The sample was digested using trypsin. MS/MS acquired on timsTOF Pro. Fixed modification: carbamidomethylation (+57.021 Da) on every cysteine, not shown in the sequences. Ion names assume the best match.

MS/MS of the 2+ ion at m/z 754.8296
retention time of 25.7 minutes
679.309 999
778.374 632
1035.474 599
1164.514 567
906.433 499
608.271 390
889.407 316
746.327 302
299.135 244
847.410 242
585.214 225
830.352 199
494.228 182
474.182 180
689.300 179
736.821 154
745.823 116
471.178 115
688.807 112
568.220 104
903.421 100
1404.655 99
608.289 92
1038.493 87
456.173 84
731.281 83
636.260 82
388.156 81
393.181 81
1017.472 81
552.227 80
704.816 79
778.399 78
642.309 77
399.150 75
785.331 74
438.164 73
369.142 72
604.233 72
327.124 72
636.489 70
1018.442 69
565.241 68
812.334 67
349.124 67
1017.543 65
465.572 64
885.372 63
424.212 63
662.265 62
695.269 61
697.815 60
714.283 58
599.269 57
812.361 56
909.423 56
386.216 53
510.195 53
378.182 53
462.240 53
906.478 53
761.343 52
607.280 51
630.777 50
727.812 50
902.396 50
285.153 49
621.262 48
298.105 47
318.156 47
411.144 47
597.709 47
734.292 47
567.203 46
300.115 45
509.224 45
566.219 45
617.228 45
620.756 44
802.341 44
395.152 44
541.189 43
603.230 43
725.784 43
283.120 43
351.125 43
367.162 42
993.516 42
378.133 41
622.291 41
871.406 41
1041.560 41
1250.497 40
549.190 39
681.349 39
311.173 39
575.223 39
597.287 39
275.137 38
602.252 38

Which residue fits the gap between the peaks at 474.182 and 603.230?
The spacing of 129.048 matches glutamate (E), whose residue mass is 129.043.

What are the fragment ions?
y3 +MDK 393.181, y4 +T 494.228, y5 +N 608.271, y6 +A 679.309, y7 +V 778.374, y8 +Q 906.433, y9 +E 1035.474, y10 +E 1164.514, y12++ +TE 697.815, b5 474.182, b6 +E 603.230, b7 +Q 731.281, b8 +V 830.352, y7-NH3 761.343, y8-NH3 889.407, y9-H2O 1017.472, y9-NH3 1018.442, y12-H2O++ 688.807, y12-NH3++ 689.300, b4-H2O 327.124, b5-H2O 456.173, b6-H2O 585.214, b8-H2O 812.334, precursor-H2O++ 745.823, precursor-NH3++ 746.327, internal VAN 285.153

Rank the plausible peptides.
GGTEEEQVANTMDK
Reliability: 0.99

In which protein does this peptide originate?
Transaldolase (taldo1, A0A8C9ZCV5, Sander lucioperca), residues 74 to 87.

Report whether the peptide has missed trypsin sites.
There are none.

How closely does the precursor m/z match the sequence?
The m/z should be 754.8303 in theory, so the error is -0.9 ppm.

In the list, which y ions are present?
y3, y4, y5, y6, y7, y8, y9, y10 and y12.